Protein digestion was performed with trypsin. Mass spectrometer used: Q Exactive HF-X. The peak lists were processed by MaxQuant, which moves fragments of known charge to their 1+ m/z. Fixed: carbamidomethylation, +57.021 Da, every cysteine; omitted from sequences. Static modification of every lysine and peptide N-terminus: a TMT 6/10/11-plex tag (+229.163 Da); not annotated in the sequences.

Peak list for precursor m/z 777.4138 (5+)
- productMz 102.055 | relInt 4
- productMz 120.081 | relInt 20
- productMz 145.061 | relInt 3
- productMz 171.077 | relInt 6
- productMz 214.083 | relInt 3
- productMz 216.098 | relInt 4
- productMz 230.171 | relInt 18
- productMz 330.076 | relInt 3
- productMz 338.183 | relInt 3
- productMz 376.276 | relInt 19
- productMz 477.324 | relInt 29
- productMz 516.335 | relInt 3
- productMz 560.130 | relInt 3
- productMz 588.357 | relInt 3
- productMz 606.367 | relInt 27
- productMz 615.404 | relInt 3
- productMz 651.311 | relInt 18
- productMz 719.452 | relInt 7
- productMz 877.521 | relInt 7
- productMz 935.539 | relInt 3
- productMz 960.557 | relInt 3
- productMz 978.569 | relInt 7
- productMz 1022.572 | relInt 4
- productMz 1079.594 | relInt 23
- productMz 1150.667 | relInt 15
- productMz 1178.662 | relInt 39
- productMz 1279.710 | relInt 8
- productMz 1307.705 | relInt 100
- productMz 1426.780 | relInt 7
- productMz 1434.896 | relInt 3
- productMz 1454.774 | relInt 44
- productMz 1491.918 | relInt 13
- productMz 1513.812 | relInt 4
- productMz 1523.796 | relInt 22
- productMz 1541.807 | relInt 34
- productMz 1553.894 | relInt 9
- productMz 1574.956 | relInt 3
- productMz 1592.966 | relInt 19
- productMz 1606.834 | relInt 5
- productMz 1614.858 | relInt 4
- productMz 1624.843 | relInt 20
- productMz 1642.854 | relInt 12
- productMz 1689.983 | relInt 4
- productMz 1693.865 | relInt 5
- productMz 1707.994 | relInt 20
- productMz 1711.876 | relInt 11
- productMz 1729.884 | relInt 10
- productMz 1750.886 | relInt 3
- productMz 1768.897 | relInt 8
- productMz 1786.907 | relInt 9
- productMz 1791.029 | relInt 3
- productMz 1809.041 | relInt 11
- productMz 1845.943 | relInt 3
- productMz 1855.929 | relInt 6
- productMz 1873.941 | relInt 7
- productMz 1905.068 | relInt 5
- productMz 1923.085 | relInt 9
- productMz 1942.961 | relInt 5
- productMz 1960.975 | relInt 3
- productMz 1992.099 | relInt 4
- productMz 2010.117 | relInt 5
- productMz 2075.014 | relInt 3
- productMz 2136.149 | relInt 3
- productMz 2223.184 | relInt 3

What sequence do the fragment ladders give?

Charge 5+ and m/z 777.4138 put the neutral mass of the precursor at 3882.033 Da.

Start at 19.018 (water plus a proton) and follow the y series from the C-terminus:
y1 376.276: +357.258 = K(+229.16)
y2 477.324: +101.048 = T
y3 606.367: +129.043 = E
y4 719.452: +113.085 = L/I
y6 877.521: +158.069 = possibly A + S, or G + T
y7 978.569: +101.048 = T
y9 1434.896: +456.327 = possibly K(+229.16) + V
y10 1491.918: +57.022 = G
y11 1592.966: +101.048 = T
y12 1707.994: +115.028 = D
y13 1809.041: +101.047 = T
y14 1923.085: +114.044 = N
y15 2010.117: +87.032 = S
From the final y ion to the full peptide (MH+): 1872.92 = residues not identified by this step

b ions, from the N-terminus, starting at a proton (1.007):
b? 935.539: +934.532 = residues not identified by this step
b? 1022.572: +87.033 = S
b? 1079.594: +57.022 = G
b? 1178.662: +99.068 = V
b? 1307.705: +129.043 = E
b? 1454.774: +147.069 = F
b? 1541.807: +87.033 = S
b? 1642.854: +101.047 = T
b? 1729.884: +87.030 = S
b? 1786.907: +57.023 = G
b? 1873.941: +87.034 = S
b? 1960.975: +87.034 = S
b? 2075.014: +114.039 = N

Partial sequence: [gap 934.532]SGVEFSTSGSSNTDTG[gap 456.327]T[gap 158.069]LETK. Mass does not tell L from I, so L stands for either.

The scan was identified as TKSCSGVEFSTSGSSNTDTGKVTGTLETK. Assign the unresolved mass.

934.532 = (tmt)-TK(tmt)SC(cam) (calculated 934.531)
456.327 = K(tmt)V (calculated 456.326)
158.069 = GT (calculated 158.069)
Its calculated mass is 3882.034 Da, and the precursor gives 3882.033.

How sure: confident, 98%
Annotated peaks:
immonium E	102.055
immonium F	120.081
int(SG)	145.061
int(NT)	216.098
cleaved tag	230.171
y1	376.276
y2	477.324
int(TGK)	516.335
y3-H2O	588.357
y3	606.367
int(TGKV)	615.404
y4	719.452
y6	877.521
b4	935.539
y7-H2O	960.557
y7	978.569
b5	1022.572
b6	1079.594
a7	1150.667
b7	1178.662
a8	1279.710
b8	1307.705
a9	1426.780
y9	1434.896
b9	1454.774
y10	1491.918
a10	1513.812
b10-H2O	1523.796
b10	1541.807
y11-H2O	1574.956
y11	1592.966
a11	1614.858
b11-H2O	1624.843
b11	1642.854
y12-H2O	1689.983
y12	1707.994
b12-H2O	1711.876
b12	1729.884
b13-H2O	1768.897
b13	1786.907
y13-H2O	1791.029
y13	1809.041
a14	1845.943
b14-H2O	1855.929
b14	1873.941
y14-H2O	1905.068
y14	1923.085
b15-H2O	1942.961
b15	1960.975
y15-H2O	1992.099
y15	2010.117
b16	2075.014
y17-H2O	2136.149
y18-H2O	2223.184